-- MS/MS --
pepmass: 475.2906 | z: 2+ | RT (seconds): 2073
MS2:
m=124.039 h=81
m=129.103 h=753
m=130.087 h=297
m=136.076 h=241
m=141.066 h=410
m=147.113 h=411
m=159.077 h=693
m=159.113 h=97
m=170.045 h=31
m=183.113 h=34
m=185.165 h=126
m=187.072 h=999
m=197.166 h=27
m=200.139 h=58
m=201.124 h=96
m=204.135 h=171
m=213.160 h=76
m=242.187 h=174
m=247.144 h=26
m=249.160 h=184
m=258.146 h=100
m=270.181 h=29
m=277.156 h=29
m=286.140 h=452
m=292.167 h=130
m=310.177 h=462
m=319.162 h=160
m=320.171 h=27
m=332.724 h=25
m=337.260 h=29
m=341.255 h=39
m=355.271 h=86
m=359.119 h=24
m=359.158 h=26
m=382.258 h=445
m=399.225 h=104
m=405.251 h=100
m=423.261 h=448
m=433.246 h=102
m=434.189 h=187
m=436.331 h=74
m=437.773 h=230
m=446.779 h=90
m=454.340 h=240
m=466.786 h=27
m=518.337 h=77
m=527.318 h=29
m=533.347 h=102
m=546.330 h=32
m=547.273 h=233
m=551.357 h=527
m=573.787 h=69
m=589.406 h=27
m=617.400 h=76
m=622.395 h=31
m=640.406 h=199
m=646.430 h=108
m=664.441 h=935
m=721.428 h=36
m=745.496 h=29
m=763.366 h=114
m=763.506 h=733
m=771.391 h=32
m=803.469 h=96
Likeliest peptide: GEVLKLYK 0.99
Chemical formula: C45H76N10O12; Mass error: +2.3 ppm; Explained intensity: 80%; Bond coverage: 7 of 7; Order taken from the database: none
Marked peaks: 129.103 (y1-H2O), 130.087 (y1-NH3), 136.076 (Y immonium), 147.113 (y1), 159.077 (a2), 185.165 (int VL-CO), 187.072 (b2), 213.160 (int VL), 242.187 (int LK), 249.160 (int LY-CO), 258.146 (a3), 277.156 (int LY), 286.140 (b3), 292.167 (y2-H2O), 310.177 (y2), 332.724 (y5++), 341.255 (int VLK), 355.271 (int LKL), 382.258 (y6++), 399.225 (b4), 405.251 (y3-H2O), 423.261 (y3), 437.773 (y7-H2O++), 446.779 (y7++), 454.340 (int VLKL), 518.337 (int LKLY), 527.318 (b5), 533.347 (y4-H2O), 551.357 (y4), 622.395 (b6-H2O), 640.406 (b6), 664.441 (y5), 763.506 (y6), 803.469 (b7)

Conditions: The sample originates from Homo sapiens. Digestion protease: trypsin. Fragmentation used: HCD.